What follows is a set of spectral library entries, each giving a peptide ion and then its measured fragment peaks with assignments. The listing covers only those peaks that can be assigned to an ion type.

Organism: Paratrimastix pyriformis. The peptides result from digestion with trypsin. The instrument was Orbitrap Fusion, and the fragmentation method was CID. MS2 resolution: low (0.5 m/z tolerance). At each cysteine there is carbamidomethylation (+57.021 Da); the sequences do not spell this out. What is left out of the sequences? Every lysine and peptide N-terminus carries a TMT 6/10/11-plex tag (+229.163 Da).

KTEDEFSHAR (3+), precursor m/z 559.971
[175.2, 7] [y1]
[409.5, 22] [b3++]
[467.1, 100] [b4++]
[531.5, 23] [b5++]
[554.3, 47] [precursor-H2O+++]
[605.0, 7] [b6++]
[617.3, 9] [y5]
[618.2, 4] [y5 M+1]
[648.7, 20] [b7++]
[716.8, 10] [b8++]
[746.3, 31] [y6]
[747.3, 14] [y6 M+1]
[752.8, 33] [b9++]
[861.4, 6] [y7]
[862.4, 4] [y7 M+1]
Match probability: 99%

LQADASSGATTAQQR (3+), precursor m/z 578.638
[303.2, 14] [y2]
[431.4, 33] [y3]
[432.4, 6] [y3 M+1]
[471.4, 40] [b2]
[502.3, 46] [y4]
[515.9, 55] [b9++]
[557.8, 23] [b10-H2O++ or b10-NH3++]
[572.9, 100] [precursor-H2O+++]
[603.2, 26] [y5]
[604.3, 11] [y5 M+1]
[608.0, 65] [b11-H2O++]
[643.5, 63] [b12-H2O++]
[704.3, 26] [y6]
[728.4, 18] [b5]
[729.3, 9] [b5 M+1]
[771.4, 35] [b14-H2O++]
[775.5, 10] [y7]
Match probability: 99%

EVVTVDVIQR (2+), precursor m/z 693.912
[286.2, 5] [y2-NH3]
[331.2, 7] [a1]
[359.3, 22] [b1]
[430.3, 6] [a2]
[458.4, 19] [b2]
[498.4, 2] [y4-NH3]
[515.3, 100] [y4]
[516.3, 7] [y4 M+1]
[557.4, 21] [b3]
[613.4, 3] [y5-NH3]
[640.4, 4] [b4-H2O]
[658.3, 15] [b4]
[659.2, 2] [b4 M+1]
[684.8, 17] [precursor-H2O++]
[739.6, 4] [b5-H2O]
[757.5, 6] [b5]
[830.5, 20] [y7]
[872.5, 97] [b6]
[873.4, 6] [b6 M+1]
[929.7, 25] [y8]
[971.5, 16] [b7]
[972.4, 2] [b7 M+1]
[1028.6, 20] [y9]
[1029.4, 3] [y9 M+1]
[1084.7, 14] [b8]
[1212.8, 8] [b9]
Match probability: 99%

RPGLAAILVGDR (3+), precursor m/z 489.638
[158.1, 3] [y1-NH3]
[175.2, 21] [y1]
[330.2, 5] [y3-NH3]
[347.3, 8] [y3]
[386.3, 3] [b1]
[398.4, 12] [b6++]
[429.2, 3] [y4-NH3]
[446.2, 17] [y4]
[447.1, 4] [y4 M+1]
[454.8, 20] [b7++]
[511.5, 35] [b8++]
[523.3, 3] [b3-NH3]
[559.3, 19] [y5]
[560.8, 27] [b9++]
[589.6, 8] [b10++]
[636.4, 4] [b4-NH3]
[647.1, 100] [b11++]
[672.4, 8] [y6]
[743.4, 7] [y7]
[795.7, 6] [b6]
[908.7, 4] [b7]
[1021.7, 2] [b8]
Match probability: 99%